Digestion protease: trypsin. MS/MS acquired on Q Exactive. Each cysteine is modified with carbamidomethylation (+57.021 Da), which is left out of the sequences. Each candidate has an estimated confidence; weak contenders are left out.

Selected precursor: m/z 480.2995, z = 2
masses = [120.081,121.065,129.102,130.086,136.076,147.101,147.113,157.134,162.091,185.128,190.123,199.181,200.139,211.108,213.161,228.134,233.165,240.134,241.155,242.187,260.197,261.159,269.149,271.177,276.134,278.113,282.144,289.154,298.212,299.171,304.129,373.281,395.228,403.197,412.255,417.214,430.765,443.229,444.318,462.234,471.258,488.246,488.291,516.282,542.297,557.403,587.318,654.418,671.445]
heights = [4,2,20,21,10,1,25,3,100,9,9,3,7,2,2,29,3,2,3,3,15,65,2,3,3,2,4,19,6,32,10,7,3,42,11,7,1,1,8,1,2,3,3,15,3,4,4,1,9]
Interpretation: (+26)-VYNLALLK - probable
PTMs: an acetaldehyde adduct on the N-terminus; Calculated mass: 958.5852 Da; Error: -0.7 ppm; Bonds covered: 6 of 7; Observed mass: 958.584 Da
Annotated peaks:
y1-H2O: 129.102
y1-NH3: 130.086
immonium Y: 136.076
y1: 147.113
internal LA-CO: 157.134
internal LA: 185.128
internal NL-CO: 200.139
internal NL: 228.134
y2-H2O: 242.187
y2: 260.197
a2: 261.159
internal YN: 278.113
b2: 289.154
internal LAL: 298.212
internal NLA: 299.171
y3: 373.281
b3: 403.197
internal NLAL: 412.255
y4: 444.318
internal YNLA: 462.234
b4: 516.282
y5: 557.403
b5: 587.318
y6-NH3: 654.418
y6: 671.445